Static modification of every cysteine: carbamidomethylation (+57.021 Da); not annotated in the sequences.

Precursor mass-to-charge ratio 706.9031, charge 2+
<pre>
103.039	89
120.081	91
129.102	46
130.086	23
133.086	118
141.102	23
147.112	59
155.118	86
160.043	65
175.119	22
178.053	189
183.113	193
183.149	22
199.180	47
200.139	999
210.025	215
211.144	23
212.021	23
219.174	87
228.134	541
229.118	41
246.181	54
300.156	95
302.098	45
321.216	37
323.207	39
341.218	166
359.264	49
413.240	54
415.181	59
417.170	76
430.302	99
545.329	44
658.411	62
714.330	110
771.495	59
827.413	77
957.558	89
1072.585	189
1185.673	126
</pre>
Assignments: 129.10 y1-H2O, 130.09 y1-NH3, 147.11 y1, 200.14 a2, 228.13 b2, 229.12 ID internal, 246.18 y2, 300.16 GEI internal, 302.10 DGE internal, 323.21 b3-H2O, 341.22 b3, 359.26 y3, 413.24 GEIL internal, 415.18 IDGE internal, 430.30 y4, 545.33 y5, 658.41 y6, 771.50 y7, 957.56 y9, 1072.59 y10, 1185.67 y11
Proposed peptide: NLIDGEILDALVK
Match confidence: 99%
Modifications: none; Chemical formula: C63H109N15O21; Monoisotopic mass: 1411.7922 Da; Precursor mass error: -0.4 ppm; Share of listed intensity explained: 65%; Bonds covered: 10 of 12; Precursor neutral mass: 1411.792 Da

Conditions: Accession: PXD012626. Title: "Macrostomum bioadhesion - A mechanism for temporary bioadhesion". In terms of species, the sample is from Macrostomum lignano. Protease for the digest: trypsin. The instrument was Q Exactive, and the fragmentation method was HCD.